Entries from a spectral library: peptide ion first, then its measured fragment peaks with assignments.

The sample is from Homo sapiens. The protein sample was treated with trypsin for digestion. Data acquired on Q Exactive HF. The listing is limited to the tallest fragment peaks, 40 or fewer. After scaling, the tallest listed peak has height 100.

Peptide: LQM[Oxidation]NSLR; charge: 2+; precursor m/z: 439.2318
-----
m/z 572.315 (I 100) <y5-CH4SO+>;
m/z 636.313 (I 76) <y5+>;
m/z 131.118 (I 55);
m/z 489.278 (I 45) <y4+>;
m/z 373.684 (I 43) <y6-H2O++>;
m/z 389.713 (I 30);
m/z 175.119 (I 29) <y1+>;
m/z 700.374 (I 28) <y6-CH4SO+>;
m/z 242.150 (I 28) <b2+>;
m/z 683.347 (I 24);
m/z 225.123 (I 23) <b2-NH3+>;
m/z 187.960 (I 20);
m/z 189.956 (I 19);
m/z 341.685 (I 19);
m/z 283.942 (I 18);
m/z 764.372 (I 18) <y6+>;
m/z 747.345 (I 17) <y6-NH3+>;
m/z 421.713 (I 15);
m/z 375.235 (I 13) <y3+>;
m/z 195.076 (I 12);
m/z 333.663 (I 12);
m/z 545.291 (I 12);
m/z 472.251 (I 12) <y4-NH3+>;
m/z 288.203 (I 10) <y2+>;
m/z 208.097 (I 10);
m/z 265.932 (I 9);
m/z 259.074 (I 9);
m/z 169.950 (I 8);
m/z 167.081 (I 7);
m/z 188.960 (I 7);
m/z 555.288 (I 7);
m/z 365.663 (I 6);
m/z 382.689 (I 6) <y6++>;
m/z 342.182 (I 5);
m/z 344.948 (I 5);
m/z 285.939 (I 4);
m/z 619.286 (I 4) <y5-NH3+>;
m/z 360.920 (I 4);
m/z 197.129 (I 4);
m/z 158.092 (I 4) <y1-NH3+>
-----
ID confidence: firm

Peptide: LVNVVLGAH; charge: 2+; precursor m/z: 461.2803
-----
m/z 120.081 (I 100);
m/z 185.165 (I 36) <a2+>;
m/z 629.341 (I 31);
m/z 156.077 (I 20) <y1+>;
m/z 284.138 (I 19) <y3+>;
m/z 315.173 (I 16);
m/z 412.198 (I 13);
m/z 397.219 (I 13) <y4+>;
m/z 532.288 (I 11);
m/z 496.288 (I 9) <y5+>;
m/z 213.160 (I 9) <b2+>;
m/z 709.400 (I 9) <y7+>;
m/z 214.119 (I 8);
m/z 329.183 (I 8);
m/z 186.124 (I 8);
m/z 129.102 (I 7);
m/z 346.208 (I 6);
m/z 327.203 (I 6) <b3+>;
m/z 328.197 (I 5);
m/z 256.145 (I 5);
m/z 313.187 (I 5) <int(VNV)>;
m/z 110.071 (I 5) <H immonium>;
m/z 227.114 (I 5) <y2+>;
m/z 218.150 (I 4);
m/z 483.235 (I 3);
m/z 315.143 (I 2);
m/z 595.355 (I 2) <y6+>;
m/z 130.086 (I 2);
m/z 103.055 (I 2);
m/z 117.066 (I 2);
m/z 147.113 (I 2);
m/z 245.168 (I 1);
m/z 125.071 (I 1);
m/z 776.408 (I 1);
m/z 689.128 (I 1);
m/z 145.061 (I 1);
m/z 562.152 (I 1);
m/z 134.686 (I 1);
m/z 127.050 (I 1);
m/z 751.739 (I 1)
-----
ID confidence: firm

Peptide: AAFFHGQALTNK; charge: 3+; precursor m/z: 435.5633
-----
m/z 120.081 (I 100) <F immonium>;
m/z 115.087 (I 89) <a2+>;
m/z 129.102 (I 63) <y1-H2O+>;
m/z 110.072 (I 58) <H immonium>;
m/z 731.406 (I 49) <y7+>;
m/z 143.082 (I 37) <b2+>;
m/z 147.113 (I 29) <y1+>;
m/z 261.156 (I 25) <y2+>;
m/z 362.203 (I 24) <y3+>;
m/z 285.135 (I 21) <int(FH)>;
m/z 226.119 (I 21);
m/z 267.149 (I 19);
m/z 508.270 (I 19) <y9++>;
m/z 130.086 (I 19) <y1-NH3+>;
m/z 185.165 (I 17);
m/z 868.461 (I 17) <y8+>;
m/z 688.321 (I 16);
m/z 432.203 (I 15) <int(FFH)>;
m/z 191.118 (I 13) <int(AF-CO)>;
m/z 577.321 (I 12);
m/z 244.166 (I 12);
m/z 244.130 (I 11) <y2-NH3+>;
m/z 490.751 (I 10);
m/z 475.287 (I 10) <y4+>;
m/z 579.326 (I 10);
m/z 581.803 (I 10) <y10++>;
m/z 219.113 (I 9) <int(AF)>;
m/z 507.270 (I 9);
m/z 195.088 (I 9) <int(HG)>;
m/z 546.325 (I 8) <y5+>;
m/z 257.124 (I 8) <int(GQA)>;
m/z 257.139 (I 8) <int(FH-CO)>;
m/z 143.118 (I 8);
m/z 414.193 (I 8);
m/z 801.402 (I 7);
m/z 674.383 (I 7) <y6+>;
m/z 394.183 (I 7) <int(HGQA)>;
m/z 327.166 (I 7);
m/z 654.335 (I 7);
m/z 268.108 (I 6)
-----
ID confidence: firm